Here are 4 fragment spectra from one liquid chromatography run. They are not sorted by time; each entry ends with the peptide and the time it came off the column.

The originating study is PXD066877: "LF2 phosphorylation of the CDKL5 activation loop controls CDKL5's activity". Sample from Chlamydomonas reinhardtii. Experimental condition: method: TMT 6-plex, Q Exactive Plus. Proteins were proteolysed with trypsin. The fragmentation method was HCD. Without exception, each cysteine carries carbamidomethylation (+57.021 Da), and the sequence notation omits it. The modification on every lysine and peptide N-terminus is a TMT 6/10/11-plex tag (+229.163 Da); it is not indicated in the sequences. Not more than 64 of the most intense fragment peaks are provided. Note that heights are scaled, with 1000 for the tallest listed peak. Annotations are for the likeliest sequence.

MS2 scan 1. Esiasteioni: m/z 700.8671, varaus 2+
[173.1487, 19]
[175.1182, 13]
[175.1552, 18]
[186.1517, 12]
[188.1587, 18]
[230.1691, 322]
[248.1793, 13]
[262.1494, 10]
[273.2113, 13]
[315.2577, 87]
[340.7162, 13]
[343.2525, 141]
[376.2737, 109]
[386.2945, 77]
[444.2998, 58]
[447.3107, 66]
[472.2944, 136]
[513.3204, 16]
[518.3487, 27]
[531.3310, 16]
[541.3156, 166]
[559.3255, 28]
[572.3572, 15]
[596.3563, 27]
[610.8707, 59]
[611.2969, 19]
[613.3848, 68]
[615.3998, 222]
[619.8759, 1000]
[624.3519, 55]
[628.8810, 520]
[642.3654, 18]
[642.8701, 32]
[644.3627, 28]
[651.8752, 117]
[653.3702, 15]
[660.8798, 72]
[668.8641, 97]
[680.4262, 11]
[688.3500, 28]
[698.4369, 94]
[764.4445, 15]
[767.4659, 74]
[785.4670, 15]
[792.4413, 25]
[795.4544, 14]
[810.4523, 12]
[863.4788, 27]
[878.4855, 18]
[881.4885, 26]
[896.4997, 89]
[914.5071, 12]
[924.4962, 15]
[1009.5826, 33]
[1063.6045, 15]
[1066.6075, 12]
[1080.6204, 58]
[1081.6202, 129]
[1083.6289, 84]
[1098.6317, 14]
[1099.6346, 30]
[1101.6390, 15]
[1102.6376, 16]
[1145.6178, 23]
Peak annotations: 230.1691 [intact tag], 315.2577 [a1], 343.2525 [b1], 376.2737 [y1], 444.2998 [a2], 447.3107 [y2], 472.2944 [b2], 518.3487 [y3], 541.3156 [b3-98], 611.2969 [a3], 615.3998 [y4], 651.8752 [prec-98(2+)], 668.8641 [prec-64(2+)], 688.3500 [b4-98], 698.4369 [y5-64]
Ranking:
* LES[+79.9663]M[+15.9949]PAAK [almost certain]
Recorded at 127.9 min

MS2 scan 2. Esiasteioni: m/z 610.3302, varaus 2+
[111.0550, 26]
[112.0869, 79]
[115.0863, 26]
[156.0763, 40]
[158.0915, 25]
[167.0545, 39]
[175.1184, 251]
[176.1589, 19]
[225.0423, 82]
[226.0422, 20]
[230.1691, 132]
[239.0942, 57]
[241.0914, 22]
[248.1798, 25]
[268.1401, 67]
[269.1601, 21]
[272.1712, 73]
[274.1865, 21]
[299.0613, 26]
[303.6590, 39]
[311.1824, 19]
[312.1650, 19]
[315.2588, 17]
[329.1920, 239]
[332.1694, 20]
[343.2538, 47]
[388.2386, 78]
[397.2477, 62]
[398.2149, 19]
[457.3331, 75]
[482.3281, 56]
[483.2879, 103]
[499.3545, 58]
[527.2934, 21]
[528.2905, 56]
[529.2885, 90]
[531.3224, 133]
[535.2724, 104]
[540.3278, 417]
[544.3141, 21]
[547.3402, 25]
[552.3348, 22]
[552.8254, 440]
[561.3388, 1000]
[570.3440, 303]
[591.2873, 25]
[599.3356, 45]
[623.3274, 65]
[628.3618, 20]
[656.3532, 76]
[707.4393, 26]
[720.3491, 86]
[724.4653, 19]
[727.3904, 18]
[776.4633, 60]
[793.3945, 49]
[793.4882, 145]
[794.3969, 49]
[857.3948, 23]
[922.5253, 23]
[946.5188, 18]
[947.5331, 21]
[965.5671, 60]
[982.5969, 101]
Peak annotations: 112.0869 [immonium R-17], 158.0915 [y1-17], 175.1184 [y1], 230.1691 [intact tag], 311.1824 [y3-18], 312.1650 [y3-17], 315.2588 [a1], 329.1920 [y3], 343.2538 [b1], 397.2477 [b5-98(2+)], 398.2149 [y4-98], 482.3281 [b2-17], 499.3545 [b2], 561.3388 [prec-98(2+)], 623.3274 [y6-98], 707.4393 [b4-17], 724.4653 [b4], 793.4882 [b5-98]
Ranking:
* LRPQS[+79.9663]PGR [almost certain]
Recorded at 76.1 min

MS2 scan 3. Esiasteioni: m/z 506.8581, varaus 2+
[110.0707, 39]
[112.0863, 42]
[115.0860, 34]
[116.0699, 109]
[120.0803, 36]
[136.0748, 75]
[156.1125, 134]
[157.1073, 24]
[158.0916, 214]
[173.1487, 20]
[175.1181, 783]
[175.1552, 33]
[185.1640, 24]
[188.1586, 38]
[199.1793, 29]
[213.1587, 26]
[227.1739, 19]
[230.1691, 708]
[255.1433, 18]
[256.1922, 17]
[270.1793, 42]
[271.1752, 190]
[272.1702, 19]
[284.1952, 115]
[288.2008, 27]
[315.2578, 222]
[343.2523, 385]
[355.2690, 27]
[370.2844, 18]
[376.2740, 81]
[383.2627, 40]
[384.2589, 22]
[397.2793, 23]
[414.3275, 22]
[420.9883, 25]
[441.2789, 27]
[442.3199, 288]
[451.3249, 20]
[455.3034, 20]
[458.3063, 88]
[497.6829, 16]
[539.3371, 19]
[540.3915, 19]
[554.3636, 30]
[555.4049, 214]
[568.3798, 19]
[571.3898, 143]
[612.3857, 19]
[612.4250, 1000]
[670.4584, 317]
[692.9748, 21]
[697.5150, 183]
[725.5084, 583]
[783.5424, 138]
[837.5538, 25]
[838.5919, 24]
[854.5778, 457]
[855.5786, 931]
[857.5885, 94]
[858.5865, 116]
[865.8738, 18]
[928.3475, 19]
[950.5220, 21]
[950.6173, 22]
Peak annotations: 112.0863 [immonium R-17], 157.1073 [y1-18], 158.0916 [y1-17], 175.1181 [y1], 185.1640 [int(VL-28)], 199.1793 [int(LI-28)], 213.1587 [int(VL)], 227.1739 [int(LI)], 230.1691 [intact tag], 270.1793 [int(VLG)], 271.1752 [y2-17], 284.1952 [int(LGL)], 288.2008 [y2], 315.2578 [a1], 343.2523 [b1], 383.2627 [int(VLGL)], 384.2589 [y3-17], 397.2793 [int(LGLI)], 414.3275 [a2], 441.2789 [y4-17], 442.3199 [b2], 458.3063 [y4], 554.3636 [y5-17], 555.4049 [b3], 571.3898 [y5], 612.4250 [b4], 670.4584 [y6], 697.5150 [a5], 725.5084 [b5], 838.5919 [b6]
Ranking:
* IVLGLIR [almost certain]
Recorded at 195.6 min

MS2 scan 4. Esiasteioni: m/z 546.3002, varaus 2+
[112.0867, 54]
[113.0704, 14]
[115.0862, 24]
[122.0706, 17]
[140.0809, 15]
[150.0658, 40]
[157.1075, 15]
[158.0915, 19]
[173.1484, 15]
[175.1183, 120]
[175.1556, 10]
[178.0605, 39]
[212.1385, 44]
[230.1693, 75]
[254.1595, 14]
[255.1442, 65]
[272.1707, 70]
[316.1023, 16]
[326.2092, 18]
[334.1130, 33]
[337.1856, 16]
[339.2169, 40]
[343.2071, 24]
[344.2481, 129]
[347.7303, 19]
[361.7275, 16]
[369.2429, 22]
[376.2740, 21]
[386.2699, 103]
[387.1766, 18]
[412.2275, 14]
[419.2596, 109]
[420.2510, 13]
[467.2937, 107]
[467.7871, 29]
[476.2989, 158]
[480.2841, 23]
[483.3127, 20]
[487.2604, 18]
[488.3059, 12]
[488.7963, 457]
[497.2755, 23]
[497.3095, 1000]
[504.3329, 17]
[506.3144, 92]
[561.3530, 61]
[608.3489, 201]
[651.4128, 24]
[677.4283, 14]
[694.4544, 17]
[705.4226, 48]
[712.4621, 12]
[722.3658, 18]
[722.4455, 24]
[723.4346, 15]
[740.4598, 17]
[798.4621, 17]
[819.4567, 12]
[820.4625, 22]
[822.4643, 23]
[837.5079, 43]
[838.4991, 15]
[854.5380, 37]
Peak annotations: 112.0867 [immonium R-17], 157.1075 [y1-18], 158.0915 [y1-17], 175.1183 [y1], 230.1693 [intact tag], 254.1595 [y2-18], 255.1442 [y2-17], 272.1707 [y2], 326.2092 [b4-98(2+)], 343.2071 [y3], 361.7275 [b5-98(2+)], 386.2699 [b1], 412.2275 [y4-98], 497.3095 [prec-98(2+)], 608.3489 [y6-98], 651.4128 [b4-98], 722.4455 [b5-98]
Ranking:
* RPVS[+79.9663]APR [almost certain]
Recorded at 65.3 min